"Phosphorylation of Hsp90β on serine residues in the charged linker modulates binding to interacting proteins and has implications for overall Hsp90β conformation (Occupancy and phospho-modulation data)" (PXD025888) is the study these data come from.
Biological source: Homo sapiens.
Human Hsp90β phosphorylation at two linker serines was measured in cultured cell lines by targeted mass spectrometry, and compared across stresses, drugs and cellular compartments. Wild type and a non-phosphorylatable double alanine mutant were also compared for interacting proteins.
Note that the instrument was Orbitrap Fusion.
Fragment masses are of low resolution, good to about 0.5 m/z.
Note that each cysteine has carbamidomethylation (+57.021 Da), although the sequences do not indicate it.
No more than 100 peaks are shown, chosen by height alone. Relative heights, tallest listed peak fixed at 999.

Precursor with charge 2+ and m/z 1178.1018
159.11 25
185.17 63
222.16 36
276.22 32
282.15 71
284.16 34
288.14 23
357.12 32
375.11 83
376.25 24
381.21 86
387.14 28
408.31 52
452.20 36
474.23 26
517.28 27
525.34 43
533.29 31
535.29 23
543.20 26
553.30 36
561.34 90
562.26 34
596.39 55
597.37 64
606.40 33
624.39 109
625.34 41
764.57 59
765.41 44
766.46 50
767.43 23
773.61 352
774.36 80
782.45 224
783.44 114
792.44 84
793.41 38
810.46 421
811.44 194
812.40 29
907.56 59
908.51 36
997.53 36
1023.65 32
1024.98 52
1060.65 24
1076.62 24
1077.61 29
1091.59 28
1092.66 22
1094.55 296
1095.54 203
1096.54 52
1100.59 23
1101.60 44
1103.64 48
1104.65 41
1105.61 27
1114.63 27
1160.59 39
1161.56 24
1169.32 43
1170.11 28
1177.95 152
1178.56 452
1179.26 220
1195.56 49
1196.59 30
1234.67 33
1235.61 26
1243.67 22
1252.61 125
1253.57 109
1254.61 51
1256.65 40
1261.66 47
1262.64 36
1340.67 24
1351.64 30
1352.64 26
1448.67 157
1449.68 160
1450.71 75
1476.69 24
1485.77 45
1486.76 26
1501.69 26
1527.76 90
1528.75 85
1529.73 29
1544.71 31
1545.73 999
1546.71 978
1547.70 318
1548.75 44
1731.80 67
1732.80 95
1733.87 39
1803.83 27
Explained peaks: 185.17 = y1 +R[Label:13C(6)15N(4)], 284.16 = y2 +V, 381.21 = y3 +P, 597.37 = y5 +SE, 997.53 = y9, 1094.55 = y10 +P, 1195.56 = y11 +T, 1252.61 = y12 +G, 1351.64 = y13 +V, 1448.67 = y14 +P, 1545.73 = y15 +P, 773.61 = y15++, 1731.80 = y16 +W, 553.30 = b5, 624.39 = b6 +A, 810.46 = b7 +W, 907.56 = b8 +P, 1103.64 = b10 +PV, 1160.59 = b11 +G, 1261.66 = b12 +T, 1076.62 = y10-H2O, 1234.67 = y12-H2O, 1527.76 = y15-H2O, 535.29 = b5-H2O, 606.40 = b6-H2O, 792.44 = b7-H2O, 1243.67 = b12-H2O, 1340.67 = b13-H2O, 222.16 = a2, 525.34 = a5, 596.39 = a6, 782.45 = a7, 159.11 = immonium W, 625.34 = b6 isotope, 811.44 = b7 isotope, 908.51 = b8 isotope, 1095.54 = y10 isotope, 1104.65 = b10 isotope, 1161.56 = b11 isotope, 1196.59 = y11 isotope, 1253.57 = y12 isotope, 1262.64 = b12 isotope, 1352.64 = y13 isotope, 1449.68 = y14 isotope, 1546.71 = y15 isotope
Top candidate: K[Label:13C(6)15N(2)]ISSEAWPPVGTPPSSESEPVR[Label:13C(6)15N(4)]
Estimated confidence: 0.99
Close rivals: none close
PTMs: a heavy SILAC label on K1 and a heavy SILAC label on R22; Calculated mass: 2354.1873 Da; Precursor mass error: +0.7 ppm; Intensity explained: 63%; Bond coverage: 13 of 21; Source protein: Hematopoietic lineage cell-specific protein (HCLS1, P14317); Order not fixed by the main ion series: K1-E5, P14-E17, S18-E19